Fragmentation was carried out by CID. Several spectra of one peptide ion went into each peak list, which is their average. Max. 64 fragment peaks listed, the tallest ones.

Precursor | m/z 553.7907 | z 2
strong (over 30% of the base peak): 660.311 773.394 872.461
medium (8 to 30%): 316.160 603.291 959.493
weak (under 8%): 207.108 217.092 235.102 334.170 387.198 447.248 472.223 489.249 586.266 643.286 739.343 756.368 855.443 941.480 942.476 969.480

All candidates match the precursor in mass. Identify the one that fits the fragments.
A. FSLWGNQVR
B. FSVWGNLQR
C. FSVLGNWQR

C, that is, FSVLGNWQR.

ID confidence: 99%
Assignments: {"207.108": "a2", "217.092": "b2-H2O", "235.102": "b2", "316.160": "b3-H2O", "334.170": "b3", "387.198": "y6(2+)", "447.248": "b4", "472.223": "y3-NH3", "489.249": "y3", "586.266": "y4-NH3", "603.291": "y4", "643.286": "y5-NH3", "660.311": "y5", "756.368": "y6-NH3", "773.394": "y6", "855.443": "y7-NH3", "872.461": "y7", "941.480": "y8-H2O", "942.476": "y8-H2O 13C", "959.493": "y8"}